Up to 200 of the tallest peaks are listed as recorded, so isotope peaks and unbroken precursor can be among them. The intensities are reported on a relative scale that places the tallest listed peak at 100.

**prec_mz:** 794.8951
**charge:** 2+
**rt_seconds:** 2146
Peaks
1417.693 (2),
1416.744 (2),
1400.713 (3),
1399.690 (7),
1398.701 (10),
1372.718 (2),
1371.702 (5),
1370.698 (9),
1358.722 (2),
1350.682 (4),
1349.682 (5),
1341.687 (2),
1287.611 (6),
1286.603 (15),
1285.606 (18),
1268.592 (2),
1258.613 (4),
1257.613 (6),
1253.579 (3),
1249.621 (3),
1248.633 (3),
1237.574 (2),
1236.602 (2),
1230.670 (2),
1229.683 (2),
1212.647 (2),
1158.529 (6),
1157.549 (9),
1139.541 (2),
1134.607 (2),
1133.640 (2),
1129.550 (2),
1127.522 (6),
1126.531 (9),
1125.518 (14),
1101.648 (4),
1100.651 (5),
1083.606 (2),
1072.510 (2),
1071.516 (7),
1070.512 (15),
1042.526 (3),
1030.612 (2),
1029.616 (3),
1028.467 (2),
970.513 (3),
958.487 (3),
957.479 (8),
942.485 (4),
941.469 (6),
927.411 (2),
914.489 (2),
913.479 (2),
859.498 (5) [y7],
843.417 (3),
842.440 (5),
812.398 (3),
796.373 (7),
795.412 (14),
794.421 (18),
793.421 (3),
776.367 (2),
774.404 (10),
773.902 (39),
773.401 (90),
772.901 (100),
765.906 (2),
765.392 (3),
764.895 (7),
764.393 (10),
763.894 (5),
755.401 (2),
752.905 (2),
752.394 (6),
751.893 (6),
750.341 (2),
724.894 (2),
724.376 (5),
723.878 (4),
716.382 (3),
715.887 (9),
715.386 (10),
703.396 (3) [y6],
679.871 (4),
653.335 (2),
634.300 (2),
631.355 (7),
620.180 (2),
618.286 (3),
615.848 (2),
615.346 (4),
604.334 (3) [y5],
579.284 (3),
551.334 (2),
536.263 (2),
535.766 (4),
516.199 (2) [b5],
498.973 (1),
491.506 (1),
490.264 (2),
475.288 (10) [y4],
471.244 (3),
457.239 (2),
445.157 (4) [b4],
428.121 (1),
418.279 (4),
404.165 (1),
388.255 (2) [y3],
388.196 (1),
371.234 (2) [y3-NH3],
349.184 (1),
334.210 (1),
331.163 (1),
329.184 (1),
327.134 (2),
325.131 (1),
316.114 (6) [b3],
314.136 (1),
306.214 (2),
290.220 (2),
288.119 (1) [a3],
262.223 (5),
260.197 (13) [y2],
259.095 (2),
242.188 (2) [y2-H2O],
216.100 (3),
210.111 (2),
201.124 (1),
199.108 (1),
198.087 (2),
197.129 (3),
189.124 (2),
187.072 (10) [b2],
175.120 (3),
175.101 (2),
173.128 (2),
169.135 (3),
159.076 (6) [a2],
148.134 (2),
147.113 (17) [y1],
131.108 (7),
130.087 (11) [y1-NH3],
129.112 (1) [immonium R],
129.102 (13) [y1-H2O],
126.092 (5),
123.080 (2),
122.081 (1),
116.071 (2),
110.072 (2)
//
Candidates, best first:
  DAEEAK[Malonyl]RVESQLK (confidence 0.99)
PTMs: malonylation on K6
Formula: C65H109N19O27
Matched intensity: 13%
Bonds covered: 11 of 12
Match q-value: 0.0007
Source protein: Aspartate aminotransferase, mitochondrial (Got2, P05202)
Residues: 297-309

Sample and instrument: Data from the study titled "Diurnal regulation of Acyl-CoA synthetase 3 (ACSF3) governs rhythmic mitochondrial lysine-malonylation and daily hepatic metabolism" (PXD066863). Sample from Mus musculus. The digesting enzyme was trypsin. Fragmentation was carried out by HCD, with Orbitrap Exploris 480 as the instrument.